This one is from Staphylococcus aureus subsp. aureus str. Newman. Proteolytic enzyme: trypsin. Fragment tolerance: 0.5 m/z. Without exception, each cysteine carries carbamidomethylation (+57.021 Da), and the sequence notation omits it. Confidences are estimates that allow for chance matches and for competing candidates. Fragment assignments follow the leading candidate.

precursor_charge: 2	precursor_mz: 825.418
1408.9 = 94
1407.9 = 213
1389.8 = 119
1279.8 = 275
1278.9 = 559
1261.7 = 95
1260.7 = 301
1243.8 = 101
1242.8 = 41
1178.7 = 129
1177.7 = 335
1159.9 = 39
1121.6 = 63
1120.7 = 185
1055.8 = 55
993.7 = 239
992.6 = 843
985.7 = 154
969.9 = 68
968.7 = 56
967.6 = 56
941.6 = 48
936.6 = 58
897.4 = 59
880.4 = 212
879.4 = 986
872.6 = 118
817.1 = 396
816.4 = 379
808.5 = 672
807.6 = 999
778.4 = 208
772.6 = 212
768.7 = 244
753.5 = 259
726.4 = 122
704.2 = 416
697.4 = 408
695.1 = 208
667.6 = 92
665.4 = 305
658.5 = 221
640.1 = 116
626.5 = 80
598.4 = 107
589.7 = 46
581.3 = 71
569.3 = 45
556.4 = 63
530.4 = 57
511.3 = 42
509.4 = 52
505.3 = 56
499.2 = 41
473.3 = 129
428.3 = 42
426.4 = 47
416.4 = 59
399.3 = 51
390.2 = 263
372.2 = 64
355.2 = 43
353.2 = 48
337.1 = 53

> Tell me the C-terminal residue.
It is arginine (R).

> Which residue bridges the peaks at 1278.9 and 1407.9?
The residue mass of glutamate (E) is 129.0, which matches the gap of 129.0.

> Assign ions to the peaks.
y3+ +NTR (390.2); y4+ +D (505.3); y5+ +C (665.4); y6+ +L (778.4); y7+ +T (879.4); y8+ +I (992.6); y9+ +K (1120.7); y10+ +G (1177.7); y10++ (589.7); y11+ +T (1278.9); y11++ (640.1); y12+ +E (1407.9); y12++ (704.2); y13++ +K (768.7); b4+ (473.3); b5+ +G (530.4); b6+ +K (658.5); b8+ +IT (872.6); b9+ +L (985.7); b11+ +CD (1260.7); y12-H2O+ (1389.8); b3-NH3+ (355.2); b7-H2O+ (753.5); b9-H2O+ (967.6); b11-H2O+ (1242.8); b11-NH3+ (1243.8); precursor-H2O++ (816.4); y7+ isotope (880.4); y8+ isotope (993.7); y9+ isotope (1121.6); y10+ isotope (1178.7); b11+ isotope (1261.7); y11+ isotope (1279.8); y12+ isotope (1408.9)

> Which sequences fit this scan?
{"NKETGKITLCDNTR": "99%"}